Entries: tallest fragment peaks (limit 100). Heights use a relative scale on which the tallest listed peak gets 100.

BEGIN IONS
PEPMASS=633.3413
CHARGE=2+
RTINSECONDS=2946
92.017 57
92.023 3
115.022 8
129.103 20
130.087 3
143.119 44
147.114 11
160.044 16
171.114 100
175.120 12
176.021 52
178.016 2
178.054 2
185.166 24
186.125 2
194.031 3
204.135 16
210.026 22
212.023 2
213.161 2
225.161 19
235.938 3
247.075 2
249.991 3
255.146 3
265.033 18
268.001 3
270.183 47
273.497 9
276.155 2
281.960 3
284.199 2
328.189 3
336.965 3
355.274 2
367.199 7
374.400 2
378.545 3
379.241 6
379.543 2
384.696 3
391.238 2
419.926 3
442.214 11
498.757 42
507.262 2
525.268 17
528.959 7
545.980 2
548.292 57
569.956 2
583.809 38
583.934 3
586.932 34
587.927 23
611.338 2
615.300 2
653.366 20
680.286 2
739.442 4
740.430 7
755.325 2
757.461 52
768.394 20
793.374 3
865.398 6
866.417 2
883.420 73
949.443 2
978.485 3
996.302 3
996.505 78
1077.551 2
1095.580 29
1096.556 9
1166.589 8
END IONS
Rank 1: VAVIDDKGTYGK [0.99]
Modifications: none
Formula: C56H92N14O19
Monoisotopic mass: 1264.6663 Da
Precursor mass error: +1.4 ppm
Bond coverage: 10 of 11
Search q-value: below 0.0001
Precursor neutral mass: 1264.668 Da
Order taken from the database: G8-T9
Annotation: 171.114 = b2; 996.505 = y9; 883.420 = y8; 548.292 = y10++; 270.183 = b3; 143.119 = a2; 498.757 = y9++; 583.809 = y11++; 1095.580 = y10; 185.166 = int VI-CO; 768.394 = y7; 653.366 = y6; 129.103 = y1-H2O; 525.268 = y5; 204.135 = y2; 147.114 = y1; 442.214 = y8++; 367.199 = y3; 978.485 = y9-H2O; 328.189 = int VID; 384.696 = y7++; 130.087 = y1-NH3; 213.161 = int VI; 186.125 = y2-H2O; 284.199 = int AVI; 507.262 = y5-H2O

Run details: For digestion, trypsin was used. The spectra were recorded on Q Exactive.